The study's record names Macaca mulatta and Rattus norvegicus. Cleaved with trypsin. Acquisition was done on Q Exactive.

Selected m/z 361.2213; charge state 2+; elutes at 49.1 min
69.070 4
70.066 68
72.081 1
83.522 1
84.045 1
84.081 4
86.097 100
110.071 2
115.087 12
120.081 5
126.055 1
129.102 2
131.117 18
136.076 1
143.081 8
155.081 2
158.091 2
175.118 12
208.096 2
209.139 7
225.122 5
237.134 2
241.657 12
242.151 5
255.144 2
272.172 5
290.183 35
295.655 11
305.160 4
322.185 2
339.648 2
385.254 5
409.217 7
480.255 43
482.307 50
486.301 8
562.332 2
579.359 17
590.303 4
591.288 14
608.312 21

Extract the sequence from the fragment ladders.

The precursor ion at m/z 361.2213 carries charge 2+, so its neutral mass is 720.428 Da.

We read the y series from the C-terminus, starting from water plus a proton (19.018):
y1 175.118: +156.100 = R
y2 272.172: +97.054 = P
y3 385.254: +113.082 = L/I
y4 482.307: +97.053 = P
y5 579.359: +97.052 = P
The whole peptide (MH+) lies 142.08 above the last y ion, matching a mass that would fit A + A

Result: <142.08>PPLPR, incomplete where a mass is shown. Any L could be I.

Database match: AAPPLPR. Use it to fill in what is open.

142.08 Da is AA, whose residues add up to 142.074.
Peptide mass: 720.428 Da (calculated).

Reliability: 99%
Annotation: 175.118 = y1, 272.172 = y2, 385.254 = y3, 482.307 = y4, 241.657 = y4^2+, 579.359 = y5, 290.183 = y5^2+, 143.081 = b2, 158.091 = y1-NH3, 255.144 = y2-NH3, 562.332 = y5-NH3, 115.087 = a2, 70.066 = imm(P), 86.097 = imm(L/I)